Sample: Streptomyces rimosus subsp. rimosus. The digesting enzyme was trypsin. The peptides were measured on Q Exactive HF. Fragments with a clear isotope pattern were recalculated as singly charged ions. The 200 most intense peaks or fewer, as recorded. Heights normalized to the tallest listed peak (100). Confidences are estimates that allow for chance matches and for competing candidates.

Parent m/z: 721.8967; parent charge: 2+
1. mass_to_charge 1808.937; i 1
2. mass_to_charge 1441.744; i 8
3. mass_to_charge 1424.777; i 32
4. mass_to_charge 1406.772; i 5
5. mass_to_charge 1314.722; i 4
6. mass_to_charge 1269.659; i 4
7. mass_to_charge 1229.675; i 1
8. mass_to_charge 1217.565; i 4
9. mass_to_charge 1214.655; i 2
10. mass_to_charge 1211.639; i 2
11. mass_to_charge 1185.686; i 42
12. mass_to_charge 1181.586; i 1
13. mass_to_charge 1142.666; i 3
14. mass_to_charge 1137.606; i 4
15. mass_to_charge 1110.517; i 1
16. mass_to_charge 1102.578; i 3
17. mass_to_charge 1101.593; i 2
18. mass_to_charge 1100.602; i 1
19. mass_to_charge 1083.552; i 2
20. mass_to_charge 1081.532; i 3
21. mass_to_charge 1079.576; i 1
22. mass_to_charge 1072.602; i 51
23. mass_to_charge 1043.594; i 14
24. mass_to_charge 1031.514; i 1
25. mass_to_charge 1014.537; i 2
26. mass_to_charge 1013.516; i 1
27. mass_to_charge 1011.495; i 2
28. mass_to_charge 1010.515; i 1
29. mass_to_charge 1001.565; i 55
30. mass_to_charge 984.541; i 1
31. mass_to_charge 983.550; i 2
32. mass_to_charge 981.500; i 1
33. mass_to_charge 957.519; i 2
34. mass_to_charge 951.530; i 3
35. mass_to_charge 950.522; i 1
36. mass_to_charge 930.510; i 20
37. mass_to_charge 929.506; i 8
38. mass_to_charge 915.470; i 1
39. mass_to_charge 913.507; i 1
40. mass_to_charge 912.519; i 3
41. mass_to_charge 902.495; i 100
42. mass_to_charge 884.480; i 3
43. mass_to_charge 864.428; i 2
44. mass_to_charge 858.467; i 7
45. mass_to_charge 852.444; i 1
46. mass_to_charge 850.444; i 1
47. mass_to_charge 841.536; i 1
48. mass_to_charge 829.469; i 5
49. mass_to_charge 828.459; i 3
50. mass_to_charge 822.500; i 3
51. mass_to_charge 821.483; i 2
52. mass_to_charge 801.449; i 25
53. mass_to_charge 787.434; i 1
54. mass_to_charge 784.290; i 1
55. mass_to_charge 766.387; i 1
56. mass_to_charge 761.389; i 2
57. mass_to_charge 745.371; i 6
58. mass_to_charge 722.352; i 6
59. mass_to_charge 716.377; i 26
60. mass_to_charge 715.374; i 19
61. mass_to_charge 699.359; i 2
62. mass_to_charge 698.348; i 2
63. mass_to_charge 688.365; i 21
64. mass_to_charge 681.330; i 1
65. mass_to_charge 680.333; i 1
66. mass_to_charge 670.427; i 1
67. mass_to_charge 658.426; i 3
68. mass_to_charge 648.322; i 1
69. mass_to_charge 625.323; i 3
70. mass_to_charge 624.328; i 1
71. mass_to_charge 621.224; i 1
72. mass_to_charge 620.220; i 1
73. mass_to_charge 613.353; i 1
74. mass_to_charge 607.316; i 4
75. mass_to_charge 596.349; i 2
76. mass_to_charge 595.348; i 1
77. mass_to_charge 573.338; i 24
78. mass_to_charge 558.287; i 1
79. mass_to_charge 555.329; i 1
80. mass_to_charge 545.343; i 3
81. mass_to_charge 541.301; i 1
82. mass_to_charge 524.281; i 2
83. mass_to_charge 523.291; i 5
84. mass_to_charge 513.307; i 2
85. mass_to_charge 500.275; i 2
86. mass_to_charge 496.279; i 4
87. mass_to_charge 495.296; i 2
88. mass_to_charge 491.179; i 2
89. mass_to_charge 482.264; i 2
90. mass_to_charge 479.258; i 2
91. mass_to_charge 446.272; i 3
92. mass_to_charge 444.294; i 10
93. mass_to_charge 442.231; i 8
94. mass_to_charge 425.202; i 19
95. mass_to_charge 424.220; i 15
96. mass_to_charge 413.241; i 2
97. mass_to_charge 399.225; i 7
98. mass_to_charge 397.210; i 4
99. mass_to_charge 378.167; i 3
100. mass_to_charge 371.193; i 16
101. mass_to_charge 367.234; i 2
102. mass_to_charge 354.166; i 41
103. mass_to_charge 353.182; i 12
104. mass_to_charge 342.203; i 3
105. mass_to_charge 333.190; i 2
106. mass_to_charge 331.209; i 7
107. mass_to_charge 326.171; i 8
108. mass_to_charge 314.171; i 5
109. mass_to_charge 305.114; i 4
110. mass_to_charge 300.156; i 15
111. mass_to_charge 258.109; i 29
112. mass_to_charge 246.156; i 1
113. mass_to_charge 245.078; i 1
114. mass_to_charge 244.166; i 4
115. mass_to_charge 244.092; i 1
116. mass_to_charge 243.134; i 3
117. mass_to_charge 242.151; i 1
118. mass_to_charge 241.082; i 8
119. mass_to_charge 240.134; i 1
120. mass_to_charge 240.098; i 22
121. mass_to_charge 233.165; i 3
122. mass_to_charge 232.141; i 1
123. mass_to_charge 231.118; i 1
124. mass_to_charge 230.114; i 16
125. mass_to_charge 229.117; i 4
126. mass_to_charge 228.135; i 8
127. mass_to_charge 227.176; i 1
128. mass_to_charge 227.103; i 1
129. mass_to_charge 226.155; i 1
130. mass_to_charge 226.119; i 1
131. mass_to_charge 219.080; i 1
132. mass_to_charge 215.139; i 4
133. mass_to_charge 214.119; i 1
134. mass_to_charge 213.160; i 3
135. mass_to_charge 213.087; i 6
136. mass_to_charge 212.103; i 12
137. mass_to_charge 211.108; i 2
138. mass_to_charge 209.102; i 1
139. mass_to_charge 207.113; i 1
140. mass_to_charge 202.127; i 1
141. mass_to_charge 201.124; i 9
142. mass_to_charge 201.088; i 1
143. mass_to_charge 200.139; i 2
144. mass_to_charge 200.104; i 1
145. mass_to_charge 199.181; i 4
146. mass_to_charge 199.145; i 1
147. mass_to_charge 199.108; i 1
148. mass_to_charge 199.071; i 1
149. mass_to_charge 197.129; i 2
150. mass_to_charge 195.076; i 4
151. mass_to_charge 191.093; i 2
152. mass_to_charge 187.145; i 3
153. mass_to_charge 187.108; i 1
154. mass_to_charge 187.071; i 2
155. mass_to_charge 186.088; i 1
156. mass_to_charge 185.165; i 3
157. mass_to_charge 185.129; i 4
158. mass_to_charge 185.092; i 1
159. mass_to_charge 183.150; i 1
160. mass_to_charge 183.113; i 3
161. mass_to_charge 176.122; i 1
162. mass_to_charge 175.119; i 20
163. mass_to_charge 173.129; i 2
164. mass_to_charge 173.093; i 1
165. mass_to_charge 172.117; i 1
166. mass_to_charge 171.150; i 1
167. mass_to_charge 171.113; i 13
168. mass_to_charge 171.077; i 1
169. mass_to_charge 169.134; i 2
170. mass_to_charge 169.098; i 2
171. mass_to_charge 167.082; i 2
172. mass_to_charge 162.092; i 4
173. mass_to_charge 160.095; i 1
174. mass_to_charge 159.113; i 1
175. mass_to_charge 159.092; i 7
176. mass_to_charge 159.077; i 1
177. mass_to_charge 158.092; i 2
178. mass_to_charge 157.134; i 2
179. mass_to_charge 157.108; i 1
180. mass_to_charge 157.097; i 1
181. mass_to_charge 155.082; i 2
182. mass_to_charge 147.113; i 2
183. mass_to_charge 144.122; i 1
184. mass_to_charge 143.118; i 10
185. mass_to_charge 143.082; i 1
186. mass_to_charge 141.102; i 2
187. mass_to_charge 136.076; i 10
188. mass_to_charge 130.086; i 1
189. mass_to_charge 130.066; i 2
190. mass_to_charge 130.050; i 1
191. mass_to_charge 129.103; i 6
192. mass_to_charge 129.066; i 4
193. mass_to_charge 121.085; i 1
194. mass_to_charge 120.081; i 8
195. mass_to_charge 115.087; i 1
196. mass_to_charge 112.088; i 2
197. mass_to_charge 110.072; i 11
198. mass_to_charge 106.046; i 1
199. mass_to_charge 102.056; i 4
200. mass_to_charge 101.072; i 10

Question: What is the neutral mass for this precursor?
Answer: 1441.779 Da. Working: subtract the proton mass 1.00728 from the m/z, then multiply by 2.

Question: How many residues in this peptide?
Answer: It contains 13 residues.

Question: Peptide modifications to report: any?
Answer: None to report.

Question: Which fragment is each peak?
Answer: y(1) +R at 175.119, y(3) +GV at 331.209, y(4) +I at 444.294, y(5) +E at 573.338, y(6) +D at 688.365, y(7) +L at 801.449, y(8) +T at 902.495, y(9) +V at 1001.565, y(10) +A at 1072.602, y(11) +L at 1185.686, y(12) +E at 1314.722, b(2) +QE at 258.109, b(3) +L at 371.193, b(4) +A at 442.231, b(5) +V at 541.301, y(1)-18 at 157.108, y(1)-17 at 158.092, y(5)-18 at 555.329, y(8)-18 at 884.480, y(9)-18 at 983.550, b(2)-18 at 240.098, b(2)-17 at 241.082, b(3)-18 at 353.182, b(3)-17 at 354.166, b(4)-18 at 424.220, b(4)-17 at 425.202, b(5)-18 at 523.291, b(6)-17 at 625.323, b(8)-18 at 852.444, a(1) at 101.072, a(2) at 230.114, a(5) at 513.307, GV-28 internal at 129.103, AV-28 internal at 143.118, GV internal at 157.097, LA-28 internal at 157.134, AV internal at 171.113, VT-28 internal at 173.129, VT-18 internal at 183.113, LA internal at 185.129, TL-28 internal at 187.145, TL-18 internal at 197.129, VT internal at 201.124, TL internal at 215.139, LD internal at 229.117, EL internal at 243.134, DE internal at 245.078, EIG internal at 300.156, ELA internal at 314.171, EIGV internal at 399.225, ELAV internal at 413.241, E immonium at 102.056, R-17 immonium at 112.088, AV-28 internal M+1 at 144.122, AV internal M+1 at 172.117, y(1) M+1 at 176.122, VT internal M+1 at 202.127, a(2) M+1 at 231.118

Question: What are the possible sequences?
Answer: QELAVTLDEIGVR
Est. probability: 0.99

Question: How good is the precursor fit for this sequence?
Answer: Expected m/z 721.8961; deviation +0.8 ppm.

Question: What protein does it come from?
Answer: DUF3618 domain-containing protein (SRIMR7_25800, A0ABY3Z5H0), residues 19 to 31.

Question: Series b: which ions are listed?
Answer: b2, b3, b4 and b5.